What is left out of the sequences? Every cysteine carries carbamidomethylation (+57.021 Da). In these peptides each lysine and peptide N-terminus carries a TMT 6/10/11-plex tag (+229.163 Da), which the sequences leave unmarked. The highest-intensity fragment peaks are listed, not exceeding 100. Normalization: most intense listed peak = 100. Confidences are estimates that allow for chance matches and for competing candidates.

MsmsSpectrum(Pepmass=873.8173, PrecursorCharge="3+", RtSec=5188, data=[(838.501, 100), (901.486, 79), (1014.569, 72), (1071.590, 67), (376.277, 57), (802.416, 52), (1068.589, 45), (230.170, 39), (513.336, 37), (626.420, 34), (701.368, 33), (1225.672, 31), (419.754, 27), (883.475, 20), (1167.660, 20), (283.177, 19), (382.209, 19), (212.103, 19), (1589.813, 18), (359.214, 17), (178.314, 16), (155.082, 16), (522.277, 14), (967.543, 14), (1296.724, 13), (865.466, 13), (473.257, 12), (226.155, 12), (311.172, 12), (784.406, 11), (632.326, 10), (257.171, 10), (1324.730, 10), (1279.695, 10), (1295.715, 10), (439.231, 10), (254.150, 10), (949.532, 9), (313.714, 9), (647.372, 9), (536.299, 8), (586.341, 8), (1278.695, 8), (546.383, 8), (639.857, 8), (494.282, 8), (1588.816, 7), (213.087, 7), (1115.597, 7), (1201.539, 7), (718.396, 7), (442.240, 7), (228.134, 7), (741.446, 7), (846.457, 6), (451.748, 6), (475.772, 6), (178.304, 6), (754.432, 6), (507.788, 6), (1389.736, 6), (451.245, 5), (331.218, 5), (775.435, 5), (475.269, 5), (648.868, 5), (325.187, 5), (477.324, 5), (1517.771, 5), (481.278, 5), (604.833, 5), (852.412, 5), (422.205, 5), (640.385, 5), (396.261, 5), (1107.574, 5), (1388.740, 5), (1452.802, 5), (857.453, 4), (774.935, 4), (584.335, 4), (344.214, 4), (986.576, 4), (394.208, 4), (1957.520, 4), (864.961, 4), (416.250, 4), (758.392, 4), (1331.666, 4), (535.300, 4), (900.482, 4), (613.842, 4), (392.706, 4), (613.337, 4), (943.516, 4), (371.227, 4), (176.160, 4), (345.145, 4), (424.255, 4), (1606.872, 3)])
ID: NELDTVLGPGVQVTEPDLHK, toss-up, 50% or NEIDTVLGPGVQVTEPDLHK, toss-up, 50%
Matched peaks for the first candidate:
155.082: internal GP
212.103: internal GPG
213.087: internal PD
228.134: internal VQ
230.170: whole tag
254.150: internal PGV
257.171: y2^2+
311.172: internal GPGV
313.714: y3^2+
325.187: internal LGPG
344.214: b1
371.227: y4^2+
376.277: y1
382.209: internal PGVQ
419.754: y5^2+
473.257: b2
475.269: y6-18^2+
481.278: internal PGVQV
513.336: y2
584.335: y8^2+
586.341: b3
626.420: y3
701.368: b4
741.446: y4
774.935: y12^2+
775.435: y12^2+ isotope
784.406: b5-18
802.416: b5
838.501: y5
883.475: b6-18
901.486: b6
949.532: y6-18
967.543: y6
986.576: a7
1014.569: b7
1068.589: y7
1071.590: b8
1167.660: y8
1225.672: b10
1278.695: y9-17
1279.695: y9-17 isotope
1295.715: y9
1296.724: y9 isotope
1324.730: b11
1452.802: b12
Likely interfering peptide: EYPNLFNYTK, 2+, precursor 873.98. Ions: y2 477.324, b2 522.277, y3 640.385, y4 754.432, b5 846.457, b7 1107.574, y9 1388.740

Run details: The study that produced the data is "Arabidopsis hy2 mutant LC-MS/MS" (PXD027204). The sample comes from Arabidopsis thaliana. The sample: strain: Col-4; material: seedlings; genotype: wild type; medium: half-strength Murashige and Skoog, 1% sucrose, agar; fraction: 5. Protease for the digest: trypsin. Instrument used: Orbitrap Fusion Lumos. Fragmentation used: HCD.